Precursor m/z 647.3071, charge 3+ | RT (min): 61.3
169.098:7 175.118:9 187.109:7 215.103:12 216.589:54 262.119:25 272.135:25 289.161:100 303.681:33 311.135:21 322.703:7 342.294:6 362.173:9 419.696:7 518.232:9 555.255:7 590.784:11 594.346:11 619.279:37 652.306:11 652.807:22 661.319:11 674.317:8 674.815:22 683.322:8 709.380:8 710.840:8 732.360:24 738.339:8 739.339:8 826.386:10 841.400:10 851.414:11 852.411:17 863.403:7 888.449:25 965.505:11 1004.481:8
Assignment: VDFNVPVKDGVITNDNR + a calcium ion in place of two protons (+37.947 Da) (site open), probability 90%
Source protein: Phosphoglycerate kinase (pgk, Q8DVV2) | Organism: Streptococcus mutans | Neutral mass: 1938.899 Da
Peak annotations:
289.16,y2
619.28,y5
262.12,int. FN
888.45,y8
272.14,y2-NH3
732.36,y6
652.81,b12-NH3^2+
674.82,y12-NH3^2+
215.10,b2
661.32,b12^2+
826.39,b15^2+
362.17,b3
518.23,y4
175.12,y1
683.32,y12^2+
674.32,y12-H2O^2+
863.40,y15^2+
187.11,a2
555.26,b10^2+

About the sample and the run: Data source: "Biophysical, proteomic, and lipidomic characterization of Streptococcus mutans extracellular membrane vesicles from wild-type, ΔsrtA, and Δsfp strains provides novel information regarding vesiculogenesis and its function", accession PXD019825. Organism: Streptococcus mutans serotype C. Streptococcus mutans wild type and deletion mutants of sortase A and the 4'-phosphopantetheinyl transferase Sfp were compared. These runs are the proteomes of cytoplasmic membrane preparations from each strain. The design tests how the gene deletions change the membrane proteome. Sample details: material: cytoplasmic membrane; medium: Terleckyj defined medium; genotype: wild type. The sample was digested using trypsin. Instrument of acquisition: Q Exactive HF.